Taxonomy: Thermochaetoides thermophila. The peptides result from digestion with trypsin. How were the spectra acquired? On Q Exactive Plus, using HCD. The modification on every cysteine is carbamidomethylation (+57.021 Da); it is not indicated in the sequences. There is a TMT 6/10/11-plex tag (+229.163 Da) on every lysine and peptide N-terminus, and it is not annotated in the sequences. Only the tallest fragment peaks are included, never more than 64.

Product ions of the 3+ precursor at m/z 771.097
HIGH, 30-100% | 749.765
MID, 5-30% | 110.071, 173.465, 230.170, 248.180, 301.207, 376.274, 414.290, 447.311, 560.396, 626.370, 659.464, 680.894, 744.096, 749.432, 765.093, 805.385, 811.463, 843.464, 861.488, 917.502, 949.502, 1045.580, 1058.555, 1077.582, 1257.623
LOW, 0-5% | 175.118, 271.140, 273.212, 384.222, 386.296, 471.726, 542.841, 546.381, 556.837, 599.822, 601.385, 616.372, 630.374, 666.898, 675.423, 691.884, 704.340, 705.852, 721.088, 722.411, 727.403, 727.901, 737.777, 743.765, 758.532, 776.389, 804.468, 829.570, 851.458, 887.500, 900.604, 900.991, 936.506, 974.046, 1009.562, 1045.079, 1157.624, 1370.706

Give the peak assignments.
prec-CH4SO^3	749.765
intact tag	230.170
b2	414.290
y12-CH4SO^2	917.502
y2	447.311
y1	376.274
y10-CH4SO^2	811.463
b4	626.370
b1	301.207
y12^2	949.502
prec-H2O^3	765.093
y10^2	843.464
b8^2	680.894
a2	386.296
b7^2	630.374
y5	804.468
y4	675.423
y3	546.381
y6-CH4SO	887.500
b6^2	556.837
a1	273.212

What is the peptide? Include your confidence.
AIPDKEFTM[Oxidation]EEVAK
Confidence: 99%
Also possible: none close

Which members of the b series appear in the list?
b1, b2, b4, b6, b7 and b8.